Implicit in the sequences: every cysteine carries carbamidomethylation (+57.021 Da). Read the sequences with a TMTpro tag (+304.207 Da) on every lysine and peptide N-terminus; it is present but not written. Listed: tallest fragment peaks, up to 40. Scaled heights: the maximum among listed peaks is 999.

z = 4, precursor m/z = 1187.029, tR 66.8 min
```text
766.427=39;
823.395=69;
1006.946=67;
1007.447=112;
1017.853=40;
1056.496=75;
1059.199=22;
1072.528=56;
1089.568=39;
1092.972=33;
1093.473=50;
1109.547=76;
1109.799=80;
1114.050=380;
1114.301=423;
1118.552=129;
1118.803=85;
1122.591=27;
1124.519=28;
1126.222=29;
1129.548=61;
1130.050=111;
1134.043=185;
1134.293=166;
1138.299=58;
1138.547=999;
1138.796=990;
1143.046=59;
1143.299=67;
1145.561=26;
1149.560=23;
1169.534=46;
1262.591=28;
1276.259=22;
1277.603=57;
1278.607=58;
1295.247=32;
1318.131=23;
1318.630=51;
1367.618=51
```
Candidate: SCAAEPEVEPEAHEGDGDKKGS[+79.9663]AEGS[+79.9663]S[+79.9663]DEEGK, probability 50%
Measured neutral mass: 4744.087 Da
Peak assignments:
m/z 766.427: y4
m/z 823.395: b5
m/z 1277.603: b9
m/z 1006.946: b16 2+
m/z 1092.972: b18 2+ +GD
m/z 1318.131: y16-H3PO4 2+
m/z 1007.447: b16 2+ M+1
m/z 1093.473: b18 2+ M+1
m/z 1278.607: b9 M+1
m/z 1318.630: y16-H3PO4 2+ M+1

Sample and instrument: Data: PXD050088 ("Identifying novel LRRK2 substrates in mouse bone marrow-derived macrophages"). The biological material was derived from Mus musculus. Enzyme: trypsin. Run on Orbitrap Eclipse, fragmented with CID.